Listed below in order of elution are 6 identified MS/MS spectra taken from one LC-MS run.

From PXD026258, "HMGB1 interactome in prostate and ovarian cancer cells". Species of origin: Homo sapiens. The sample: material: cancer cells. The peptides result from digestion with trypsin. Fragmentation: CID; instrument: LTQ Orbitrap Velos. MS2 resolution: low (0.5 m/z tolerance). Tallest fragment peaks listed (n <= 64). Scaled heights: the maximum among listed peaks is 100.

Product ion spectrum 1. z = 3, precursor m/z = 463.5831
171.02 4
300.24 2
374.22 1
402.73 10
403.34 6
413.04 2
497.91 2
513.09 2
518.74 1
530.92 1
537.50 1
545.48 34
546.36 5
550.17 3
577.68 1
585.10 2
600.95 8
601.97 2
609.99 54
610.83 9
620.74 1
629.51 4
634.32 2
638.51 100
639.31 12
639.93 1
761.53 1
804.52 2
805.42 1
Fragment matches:
y11^2 638.51
y10^2 609.99
y9^2 545.48
y7^2 402.73
y10-H2O^2 600.95
y3 403.34
b2 171.02
y11-H2O^2 629.51
b10^2 550.17
b3 300.24
Interpretation: LGEWVGLCKIDR
Conf.: fairly confident
Lower-ranked matches: none in contention
Source protein: Small ribosomal subunit protein eS12 (RPS12, P25398)

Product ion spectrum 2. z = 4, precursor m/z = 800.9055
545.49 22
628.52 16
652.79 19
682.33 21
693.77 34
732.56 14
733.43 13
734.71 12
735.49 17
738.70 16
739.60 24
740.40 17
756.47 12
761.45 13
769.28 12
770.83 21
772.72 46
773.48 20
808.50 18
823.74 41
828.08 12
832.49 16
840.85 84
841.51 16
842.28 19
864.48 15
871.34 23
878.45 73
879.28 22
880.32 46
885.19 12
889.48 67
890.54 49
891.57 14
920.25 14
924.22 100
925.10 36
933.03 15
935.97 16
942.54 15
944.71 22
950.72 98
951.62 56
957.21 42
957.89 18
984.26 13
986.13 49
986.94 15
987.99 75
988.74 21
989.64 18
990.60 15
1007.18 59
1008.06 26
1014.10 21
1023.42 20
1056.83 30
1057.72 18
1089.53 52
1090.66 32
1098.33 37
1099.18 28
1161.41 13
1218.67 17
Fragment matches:
b17^2 950.72
y24^3 878.45
y8 889.48
b18^2 1007.18
y10 1089.53
y8 13C 890.54
y27^3 986.13
y26^3 957.21
y10 13C 1090.66
b19^2 1056.83
y10^2 545.49
b6 682.33
y7 832.49
b15^2 864.48
b7 769.28
Interpretation: NMSVHLSPCFRDVQIGDIVTVGECRPLSK
Conf.: fairly confident
Lower-ranked matches: none in contention
Source protein: Small ribosomal subunit protein uS17 (RPS11, P62280)

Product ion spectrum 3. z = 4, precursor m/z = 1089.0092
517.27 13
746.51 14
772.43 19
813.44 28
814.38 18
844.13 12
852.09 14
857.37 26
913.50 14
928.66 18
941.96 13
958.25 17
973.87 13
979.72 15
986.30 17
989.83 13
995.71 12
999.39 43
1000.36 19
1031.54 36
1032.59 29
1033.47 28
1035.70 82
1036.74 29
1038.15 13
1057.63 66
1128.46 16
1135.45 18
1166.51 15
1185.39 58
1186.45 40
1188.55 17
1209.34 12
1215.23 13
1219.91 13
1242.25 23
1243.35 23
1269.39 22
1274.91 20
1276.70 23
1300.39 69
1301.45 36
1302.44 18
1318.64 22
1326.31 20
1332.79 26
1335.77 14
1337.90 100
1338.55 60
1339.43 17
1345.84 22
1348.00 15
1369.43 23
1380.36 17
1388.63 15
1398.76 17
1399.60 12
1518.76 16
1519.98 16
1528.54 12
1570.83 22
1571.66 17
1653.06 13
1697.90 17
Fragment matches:
y37^3 1337.90
y11 1300.39
y10 1185.39
y8 999.39
y10 13C 1186.45
y11 13C 1301.45
y7 813.44
y23^2 1332.79
b23^2 or y34^3 1242.25
b38^3 1369.43
b37^3 1345.84
y14 1570.83
y8 13C 1000.36
y7 13C 814.38
b26^3 928.66
y14 13C 1571.66
y9 1128.46
b14 1388.63
Interpretation: TLKGETTTEAVDAATAEKVFKQYANDNGVDGEWTYDDATK
Conf.: confident
Lower-ranked matches: none in contention
Error: -3.8 ppm; Bonds covered: 11 of 39; Source protein: Immunoglobulin G-binding protein G (spg, P06654); Order not shown by the fragments: T1-K3, G4-A14, T15-E17, K18-D26, N27-V29, T34-D37, T39-K40

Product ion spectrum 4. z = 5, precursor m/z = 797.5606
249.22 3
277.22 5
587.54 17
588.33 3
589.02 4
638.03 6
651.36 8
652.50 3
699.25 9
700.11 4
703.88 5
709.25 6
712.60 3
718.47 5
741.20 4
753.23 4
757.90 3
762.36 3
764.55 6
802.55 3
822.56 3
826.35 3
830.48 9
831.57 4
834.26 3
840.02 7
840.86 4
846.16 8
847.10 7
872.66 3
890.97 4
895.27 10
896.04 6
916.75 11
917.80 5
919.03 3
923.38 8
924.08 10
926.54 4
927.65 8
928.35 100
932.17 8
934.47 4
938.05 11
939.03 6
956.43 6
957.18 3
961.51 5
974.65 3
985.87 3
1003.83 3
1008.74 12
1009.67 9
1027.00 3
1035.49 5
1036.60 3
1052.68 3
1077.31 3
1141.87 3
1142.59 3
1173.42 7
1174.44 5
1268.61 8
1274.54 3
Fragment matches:
y9^2 587.54
b25^3 1008.74
b23^3 938.05
y5 699.25
y6 830.48
y9 1173.42
y9 13C 1174.44
b2 277.22
y7 961.51
y5 13C 700.11
y6 13C 831.57
a2 249.22
Interpretation: YLMEEDEDAYKKQFSQYIKNSVTPDMMEEMYK
Conf.: fairly confident
Lower-ranked matches: none in contention
Error: +0.1 ppm; Bonds covered: 5 of 31; Source protein: Large ribosomal subunit protein uL18 (RPL5, P46777); Order not shown by the fragments: Y1-L2, M3-T23, P24-D25, E28-K32

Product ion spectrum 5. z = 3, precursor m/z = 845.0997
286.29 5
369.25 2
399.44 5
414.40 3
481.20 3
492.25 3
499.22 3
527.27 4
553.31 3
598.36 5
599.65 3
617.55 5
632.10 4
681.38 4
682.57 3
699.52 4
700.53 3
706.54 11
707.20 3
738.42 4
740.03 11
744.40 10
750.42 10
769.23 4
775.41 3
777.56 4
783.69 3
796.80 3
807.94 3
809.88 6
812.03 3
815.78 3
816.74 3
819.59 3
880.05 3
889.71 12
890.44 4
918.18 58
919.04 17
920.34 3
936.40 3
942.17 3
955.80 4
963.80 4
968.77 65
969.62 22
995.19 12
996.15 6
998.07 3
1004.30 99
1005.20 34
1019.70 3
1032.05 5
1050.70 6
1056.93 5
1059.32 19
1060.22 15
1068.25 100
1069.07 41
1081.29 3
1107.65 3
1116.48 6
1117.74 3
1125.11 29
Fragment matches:
y19^2 1068.25
y18^2 1004.30
y17^2 968.77
y16^2 918.18
y19-H2O^2 1059.32
y15^2 889.71
y18-H2O^2 995.19
y19-H2O^3 706.54
y12^2 740.03
y20-H2O^3 744.40
y20^3 750.42
b3 286.29
b4 399.44
b6 598.36
b5 527.27
b20^2 1081.29
Interpretation: ADVIQATGDAICIFRELQCLTPR
Conf.: fairly confident
Lower-ranked matches: none in contention
Source protein: FACT complex subunit SSRP1 (SSRP1, Q08945)

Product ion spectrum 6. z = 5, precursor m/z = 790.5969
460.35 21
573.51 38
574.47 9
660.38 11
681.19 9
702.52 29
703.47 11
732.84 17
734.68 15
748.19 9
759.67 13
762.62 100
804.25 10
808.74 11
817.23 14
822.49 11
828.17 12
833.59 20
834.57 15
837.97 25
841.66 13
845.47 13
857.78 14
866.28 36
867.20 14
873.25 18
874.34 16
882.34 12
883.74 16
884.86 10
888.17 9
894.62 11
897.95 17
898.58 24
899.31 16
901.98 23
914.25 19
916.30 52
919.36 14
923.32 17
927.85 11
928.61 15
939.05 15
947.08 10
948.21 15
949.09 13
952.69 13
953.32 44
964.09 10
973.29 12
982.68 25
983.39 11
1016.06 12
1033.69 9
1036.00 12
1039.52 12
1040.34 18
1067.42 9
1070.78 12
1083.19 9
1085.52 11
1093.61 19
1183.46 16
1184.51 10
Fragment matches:
y5 573.51
y6 702.52
y17^2 982.68
y4 460.35
y7 833.59
b20^2 1093.61
b15^2 828.17
b10 or y28^3 1070.78
y6 13C 703.47
y5 13C 574.47
y9 1033.69
Interpretation: AAFAELHNCIIDKEVSLMAEMDKVKEEAMEILTAR
Conf.: fairly confident
Lower-ranked matches: none in contention
Source protein: SPATS2-like protein (SPATS2L, Q9NUQ6)